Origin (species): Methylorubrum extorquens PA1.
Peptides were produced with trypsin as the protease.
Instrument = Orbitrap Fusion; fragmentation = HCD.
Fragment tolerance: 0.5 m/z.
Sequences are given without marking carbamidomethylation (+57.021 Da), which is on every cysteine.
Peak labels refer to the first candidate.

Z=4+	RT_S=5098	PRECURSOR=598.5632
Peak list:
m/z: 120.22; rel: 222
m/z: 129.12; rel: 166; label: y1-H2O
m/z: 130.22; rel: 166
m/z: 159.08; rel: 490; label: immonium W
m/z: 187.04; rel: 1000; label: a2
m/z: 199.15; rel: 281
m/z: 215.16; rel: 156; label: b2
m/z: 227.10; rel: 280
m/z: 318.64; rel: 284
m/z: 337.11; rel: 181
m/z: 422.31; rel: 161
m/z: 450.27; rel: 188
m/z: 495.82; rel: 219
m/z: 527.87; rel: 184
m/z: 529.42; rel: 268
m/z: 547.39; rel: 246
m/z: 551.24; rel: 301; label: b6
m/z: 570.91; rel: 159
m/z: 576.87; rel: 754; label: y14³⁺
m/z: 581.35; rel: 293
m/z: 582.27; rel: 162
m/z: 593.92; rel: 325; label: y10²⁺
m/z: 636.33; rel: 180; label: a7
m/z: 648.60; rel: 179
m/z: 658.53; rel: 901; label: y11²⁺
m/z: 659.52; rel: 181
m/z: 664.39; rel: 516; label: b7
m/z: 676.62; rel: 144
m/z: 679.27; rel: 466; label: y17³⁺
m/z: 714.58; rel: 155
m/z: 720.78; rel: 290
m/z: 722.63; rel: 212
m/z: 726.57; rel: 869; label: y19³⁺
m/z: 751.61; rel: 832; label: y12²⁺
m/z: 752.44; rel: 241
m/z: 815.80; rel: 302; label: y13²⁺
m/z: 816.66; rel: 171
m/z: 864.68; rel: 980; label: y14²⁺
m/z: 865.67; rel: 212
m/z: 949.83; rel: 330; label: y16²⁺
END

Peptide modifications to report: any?
No reportable modification.

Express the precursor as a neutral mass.
2390.224 Da, i.e. (m/z − 1.00728) × 4.

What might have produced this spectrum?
{"DVAAHGIPEWEELREIASQIK": "99%"}

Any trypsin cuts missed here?
The chain stayed uncut after R14, which makes 1.

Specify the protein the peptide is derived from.
Lactate utilization protein (KEC54_14750, A0AAX3W8V4), residues 97 to 117 (other genes whose proteins hold it: 2).